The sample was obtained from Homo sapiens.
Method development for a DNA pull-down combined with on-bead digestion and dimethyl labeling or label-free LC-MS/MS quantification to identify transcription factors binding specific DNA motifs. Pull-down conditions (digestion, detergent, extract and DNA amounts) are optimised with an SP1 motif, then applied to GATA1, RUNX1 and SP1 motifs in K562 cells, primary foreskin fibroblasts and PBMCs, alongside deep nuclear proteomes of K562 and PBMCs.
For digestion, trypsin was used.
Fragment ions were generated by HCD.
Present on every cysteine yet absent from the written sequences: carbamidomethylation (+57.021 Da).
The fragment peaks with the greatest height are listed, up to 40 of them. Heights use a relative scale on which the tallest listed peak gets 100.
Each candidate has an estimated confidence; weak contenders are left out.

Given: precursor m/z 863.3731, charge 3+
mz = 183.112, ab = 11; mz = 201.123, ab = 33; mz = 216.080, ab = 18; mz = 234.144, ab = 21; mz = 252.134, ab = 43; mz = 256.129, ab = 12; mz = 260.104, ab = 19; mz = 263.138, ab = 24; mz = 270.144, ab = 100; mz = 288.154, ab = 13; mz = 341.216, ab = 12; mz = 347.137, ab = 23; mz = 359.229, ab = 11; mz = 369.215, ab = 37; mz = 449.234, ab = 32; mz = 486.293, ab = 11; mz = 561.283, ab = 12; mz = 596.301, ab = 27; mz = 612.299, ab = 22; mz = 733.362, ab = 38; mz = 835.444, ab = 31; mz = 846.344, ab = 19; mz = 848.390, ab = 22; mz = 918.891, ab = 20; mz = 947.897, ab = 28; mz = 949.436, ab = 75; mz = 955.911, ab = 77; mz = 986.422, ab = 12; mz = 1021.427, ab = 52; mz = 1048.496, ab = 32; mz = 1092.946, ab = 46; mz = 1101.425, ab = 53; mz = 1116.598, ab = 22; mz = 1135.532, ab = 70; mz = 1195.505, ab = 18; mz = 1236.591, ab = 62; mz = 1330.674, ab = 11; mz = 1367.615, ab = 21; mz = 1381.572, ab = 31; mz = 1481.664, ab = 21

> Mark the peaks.
y2 +SK 234.144, y4 +SQ 449.234, y5 +F 596.301, y6 +H 733.362, y7 +N(deam) 848.390, y8 +T 949.436, y9 +V 1048.496, y10 +S 1135.532, y11 +T 1236.591, y12 +M 1367.615, y13 +N 1481.664, y17++ 955.911, y18++ +M 1021.427, b2 +LS 201.123, b3 +S 288.154, y16-NH3++ 918.891, y19-NH3++ 1092.946, b2-H2O 183.112, b3-H2O 270.144, b4-H2O 369.215, b8-NH3 846.344, int. VC 260.104, int. SVC 347.137

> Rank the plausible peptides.
LSSVCMGQEDNMTSVTN(deam)HFSQSK (confidence 0.99)

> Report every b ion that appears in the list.
b2 and b3.

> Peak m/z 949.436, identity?
m/z 949.436 is labelled y8, which refers to the last 8 residues (TNHFSQSK), charge 1+.

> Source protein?
E3 ubiquitin-protein ligase RAD18 (RAD18, Q9NS91), residues 384 to 406.

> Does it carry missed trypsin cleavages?
Count: 0.